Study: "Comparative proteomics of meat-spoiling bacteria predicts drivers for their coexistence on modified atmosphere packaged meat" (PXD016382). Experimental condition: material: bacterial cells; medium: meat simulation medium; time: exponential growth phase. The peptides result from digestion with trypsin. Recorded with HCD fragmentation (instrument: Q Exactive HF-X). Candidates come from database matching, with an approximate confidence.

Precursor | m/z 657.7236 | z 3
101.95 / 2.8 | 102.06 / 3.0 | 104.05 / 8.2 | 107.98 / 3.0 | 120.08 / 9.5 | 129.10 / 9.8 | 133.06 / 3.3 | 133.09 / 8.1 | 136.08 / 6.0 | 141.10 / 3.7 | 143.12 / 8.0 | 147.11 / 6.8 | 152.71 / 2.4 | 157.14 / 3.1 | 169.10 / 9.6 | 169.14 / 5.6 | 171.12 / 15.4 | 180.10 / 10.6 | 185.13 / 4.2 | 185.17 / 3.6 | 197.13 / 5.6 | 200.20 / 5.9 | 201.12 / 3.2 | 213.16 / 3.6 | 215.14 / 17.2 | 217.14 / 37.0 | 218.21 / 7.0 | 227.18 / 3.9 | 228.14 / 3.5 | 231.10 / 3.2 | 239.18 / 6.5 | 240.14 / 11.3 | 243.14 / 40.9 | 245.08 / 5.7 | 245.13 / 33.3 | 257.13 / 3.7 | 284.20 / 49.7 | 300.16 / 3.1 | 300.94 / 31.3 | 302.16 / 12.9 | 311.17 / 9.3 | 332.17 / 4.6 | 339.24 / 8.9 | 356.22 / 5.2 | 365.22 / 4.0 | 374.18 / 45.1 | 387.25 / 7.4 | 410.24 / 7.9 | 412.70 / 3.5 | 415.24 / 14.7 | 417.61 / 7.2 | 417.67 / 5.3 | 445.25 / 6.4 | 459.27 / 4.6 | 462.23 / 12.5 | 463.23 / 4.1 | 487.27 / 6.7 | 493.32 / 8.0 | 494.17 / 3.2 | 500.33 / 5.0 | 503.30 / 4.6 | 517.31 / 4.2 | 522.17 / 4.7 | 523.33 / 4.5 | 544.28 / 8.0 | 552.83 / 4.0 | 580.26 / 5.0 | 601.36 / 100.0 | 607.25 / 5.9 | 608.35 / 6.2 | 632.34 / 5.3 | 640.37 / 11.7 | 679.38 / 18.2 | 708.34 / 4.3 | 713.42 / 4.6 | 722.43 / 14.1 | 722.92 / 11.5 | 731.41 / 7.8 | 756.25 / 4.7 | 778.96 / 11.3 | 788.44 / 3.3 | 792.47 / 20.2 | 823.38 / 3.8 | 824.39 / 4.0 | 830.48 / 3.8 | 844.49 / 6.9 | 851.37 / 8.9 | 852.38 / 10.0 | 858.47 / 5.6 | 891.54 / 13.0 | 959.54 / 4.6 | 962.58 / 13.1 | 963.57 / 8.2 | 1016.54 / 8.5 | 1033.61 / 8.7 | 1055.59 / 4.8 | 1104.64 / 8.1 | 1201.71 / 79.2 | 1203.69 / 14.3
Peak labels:
147.11 y1 +K
365.22 y3 +FA
493.32 y4 +K
608.35 y5 +D
679.38 y6 +A
792.47 y7 +L
891.54 y8 +V
962.58 y9 +A
1033.61 y10 +A
517.31 y10 2+
1104.64 y11 +A
552.83 y11 2+
1201.71 y12 +P
601.36 y12 2+
722.43 y14 2+ +EI
778.96 y15 2+ +I
844.49 y16 2+ +M
171.12 b2 +LG
284.20 b3 +I
415.24 b4 +M
129.10 y1-H2O
201.12 y2-NH3
713.42 y14-H2O 2+
143.12 a2
387.25 a4
141.10 PA-CO internal
157.14 LA-CO internal
169.10 PA internal
185.13 LA internal
185.17 VL-CO internal
213.16 VL internal
215.14 IE-CO internal
217.14 IM-CO internal
240.14 PAA internal
243.14 IE internal
245.13 IM internal
300.16 LAD internal
302.16 GIM internal
311.17 PAAA internal
356.22 IEI internal
374.18 MIE internal
410.24 PAAAV internal
487.27 IMIE internal
523.33 PAAAVL internal
102.06 E immonium
104.05 M immonium
120.08 F immonium
Suggested sequence: LGIMIEIPAAAVLADKFAK
Estimated probability: 99%
Other contenders: none close
Mods: none | Formula: C92H155N21O24S | Explained intensity: 68% | Bond coverage: 15 of 18 | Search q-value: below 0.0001 | Measured neutral mass: 1970.149 Da